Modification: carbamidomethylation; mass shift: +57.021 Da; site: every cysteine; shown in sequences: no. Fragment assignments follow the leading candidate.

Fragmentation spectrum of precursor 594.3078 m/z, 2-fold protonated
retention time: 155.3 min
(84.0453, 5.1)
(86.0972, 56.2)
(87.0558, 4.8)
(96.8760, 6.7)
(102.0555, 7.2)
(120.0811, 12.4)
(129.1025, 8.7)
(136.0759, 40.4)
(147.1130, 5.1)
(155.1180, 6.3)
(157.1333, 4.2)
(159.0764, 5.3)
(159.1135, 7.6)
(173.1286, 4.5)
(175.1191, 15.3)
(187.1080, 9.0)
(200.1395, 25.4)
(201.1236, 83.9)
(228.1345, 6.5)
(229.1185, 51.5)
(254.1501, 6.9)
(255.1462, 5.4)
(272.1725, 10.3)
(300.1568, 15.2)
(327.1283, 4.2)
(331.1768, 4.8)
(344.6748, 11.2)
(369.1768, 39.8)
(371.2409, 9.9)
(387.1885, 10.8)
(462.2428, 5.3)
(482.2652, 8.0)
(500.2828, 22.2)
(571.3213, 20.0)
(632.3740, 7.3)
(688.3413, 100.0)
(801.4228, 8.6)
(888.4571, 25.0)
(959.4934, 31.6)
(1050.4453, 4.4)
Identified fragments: 175.1191 is y1 +R, 462.2428 is y3 +TW, 688.3413 is y5 +PE, 344.6748 is y5 2+, 801.4228 is y6 +I, 888.4571 is y7 +S, 959.4934 is y8 +A, 229.1185 is b2 +DI, 300.1568 is b3 +A, 387.1885 is b4 +S, 369.1768 is b4-H2O, 482.2652 is b5-H2O, 201.1236 is a2, 159.0764 is int. AS, 84.0453 is E-H2O immonium, 86.0972 is L/I immonium, 102.0555 is E immonium
Sequences that fit:
  DIASIPETWR (99%)
Modified residues: none
Elemental formula: C53H82N14O17
Calculated mass: 1186.5982 Da
Precursor mass error: +2.4 ppm
Explained intensity: 67%
Cleavages seen: 6 of 9
Precursor neutral mass: 1186.601 Da
Order not fixed by the main ion series: D1-I2, P6-E7, T8-W9

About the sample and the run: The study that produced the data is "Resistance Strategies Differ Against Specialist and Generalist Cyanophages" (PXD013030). Sample details: organism: Synechococcus; treatment: cyanophage infection. Proteins were cut into peptides with trypsin. Instrument: Q Exactive; fragmentation: HCD.